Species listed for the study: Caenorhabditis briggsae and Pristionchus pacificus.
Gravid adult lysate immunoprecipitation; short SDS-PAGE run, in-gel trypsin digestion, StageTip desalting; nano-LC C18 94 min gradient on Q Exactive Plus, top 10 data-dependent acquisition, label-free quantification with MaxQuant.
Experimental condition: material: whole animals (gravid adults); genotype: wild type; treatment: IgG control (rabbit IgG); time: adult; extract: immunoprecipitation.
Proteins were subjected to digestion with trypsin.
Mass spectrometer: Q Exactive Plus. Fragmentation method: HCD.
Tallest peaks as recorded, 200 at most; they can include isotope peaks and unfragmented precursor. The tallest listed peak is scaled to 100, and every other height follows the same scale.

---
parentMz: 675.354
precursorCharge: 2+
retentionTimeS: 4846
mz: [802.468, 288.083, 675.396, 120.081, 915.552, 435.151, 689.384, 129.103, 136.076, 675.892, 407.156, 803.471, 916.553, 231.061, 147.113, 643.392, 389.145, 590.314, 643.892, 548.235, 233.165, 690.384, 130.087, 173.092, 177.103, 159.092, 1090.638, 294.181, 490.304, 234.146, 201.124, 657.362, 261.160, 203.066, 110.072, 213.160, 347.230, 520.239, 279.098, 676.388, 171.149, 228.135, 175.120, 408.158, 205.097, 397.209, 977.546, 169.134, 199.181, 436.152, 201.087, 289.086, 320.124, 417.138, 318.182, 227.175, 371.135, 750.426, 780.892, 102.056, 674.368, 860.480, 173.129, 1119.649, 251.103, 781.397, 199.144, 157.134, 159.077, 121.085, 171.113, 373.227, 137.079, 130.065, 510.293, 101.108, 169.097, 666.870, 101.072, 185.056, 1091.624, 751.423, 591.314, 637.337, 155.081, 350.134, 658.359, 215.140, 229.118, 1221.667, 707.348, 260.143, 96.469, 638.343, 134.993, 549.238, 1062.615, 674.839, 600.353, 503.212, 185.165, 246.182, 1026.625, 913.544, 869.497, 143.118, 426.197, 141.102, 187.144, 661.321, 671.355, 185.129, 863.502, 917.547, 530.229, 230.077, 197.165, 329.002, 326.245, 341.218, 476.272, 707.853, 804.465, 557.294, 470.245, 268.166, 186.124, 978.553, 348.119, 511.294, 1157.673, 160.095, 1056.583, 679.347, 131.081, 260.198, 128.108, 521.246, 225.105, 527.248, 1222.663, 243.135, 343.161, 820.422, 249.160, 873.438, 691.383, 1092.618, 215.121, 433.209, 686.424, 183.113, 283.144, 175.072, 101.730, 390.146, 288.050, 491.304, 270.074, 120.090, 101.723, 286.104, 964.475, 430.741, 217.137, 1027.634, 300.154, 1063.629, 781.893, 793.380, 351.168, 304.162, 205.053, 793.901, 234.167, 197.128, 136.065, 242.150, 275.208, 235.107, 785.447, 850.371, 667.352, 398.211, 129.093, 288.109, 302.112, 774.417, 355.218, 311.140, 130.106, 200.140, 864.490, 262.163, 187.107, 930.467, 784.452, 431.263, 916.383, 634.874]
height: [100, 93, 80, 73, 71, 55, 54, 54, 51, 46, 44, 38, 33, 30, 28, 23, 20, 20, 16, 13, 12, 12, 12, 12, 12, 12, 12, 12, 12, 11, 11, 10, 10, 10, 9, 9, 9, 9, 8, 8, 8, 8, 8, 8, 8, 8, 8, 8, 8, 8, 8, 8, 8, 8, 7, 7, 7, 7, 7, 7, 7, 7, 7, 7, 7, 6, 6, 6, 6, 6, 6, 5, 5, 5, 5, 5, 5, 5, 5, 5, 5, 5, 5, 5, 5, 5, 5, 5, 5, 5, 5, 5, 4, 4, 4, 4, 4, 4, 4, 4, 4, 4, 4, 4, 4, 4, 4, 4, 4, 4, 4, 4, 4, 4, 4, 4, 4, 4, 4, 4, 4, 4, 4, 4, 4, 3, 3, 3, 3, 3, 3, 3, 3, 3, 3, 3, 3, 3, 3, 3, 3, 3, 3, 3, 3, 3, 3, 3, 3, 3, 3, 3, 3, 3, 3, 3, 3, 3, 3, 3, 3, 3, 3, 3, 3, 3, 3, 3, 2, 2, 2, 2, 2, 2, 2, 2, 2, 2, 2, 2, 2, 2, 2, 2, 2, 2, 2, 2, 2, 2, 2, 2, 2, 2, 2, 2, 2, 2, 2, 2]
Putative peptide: DDGFIIVNETVK
Conf.: 99%
Formula: C60H96N14O21
Bond coverage: 10 of 11
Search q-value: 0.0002
Precursor neutral mass: 1348.693 Da
Residues the ladder does not order: none
Peak annotations: K immonium at 101.108, E immonium at 102.056, F immonium at 120.081, F immonium isotope at 121.085, y1-H2O at 129.103, y1-NH3 at 130.087, y1-H2O isotope at 130.106, y1 at 147.113, internal TV-CO at 173.129, internal GF-CO at 177.103, internal TV-H2O at 183.113, internal IV-CO at 185.165, internal II-CO at 199.181, internal TV at 201.124, a2 at 203.066, internal GF at 205.097, internal IV at 213.160, internal II at 227.175, b2 at 231.061, internal FI-CO at 233.165, internal FI-CO isotope at 234.167, y2 at 246.182, internal FI at 261.160, internal FI isotope at 262.163, b3-H2O at 270.074, b3 at 288.083, b3 isotope at 289.086, internal GFI at 318.182, internal DGF at 320.124, internal IIV at 326.245, internal VNE at 343.161, y3 at 347.230, a4 at 407.156, a4 isotope at 408.158, b4-H2O at 417.138, internal GFII at 431.263, internal DGFI at 433.209, b4 at 435.151, b4 isotope at 436.152, y4 at 476.272, a5 at 520.239, a5 isotope at 521.246, b5-H2O at 530.229, b5 at 548.235, b5 isotope at 549.238, y5 at 590.314, y5 isotope at 591.314, b6 at 661.321, y6 at 689.384, y6 isotope at 690.384, y6 2nd isotope at 691.383, y7-H2O at 784.452, y7-NH3 at 785.447, y7 at 802.468, y7 isotope at 803.471, y8 at 915.552, y8 isotope at 916.553, y9 at 1062.615, y10 at 1119.649
Looks chimeric with: KMINILM(ox)PVFK/2 at m/z 675.39, with b2 at 260.143, y2 at 294.181, b3 at 373.227, y4 at 490.304, b5 at 600.353, y5 at 637.337, y6 at 750.426, y7 at 863.502, y8 at 977.546, y9 at 1090.638, y10 at 1221.667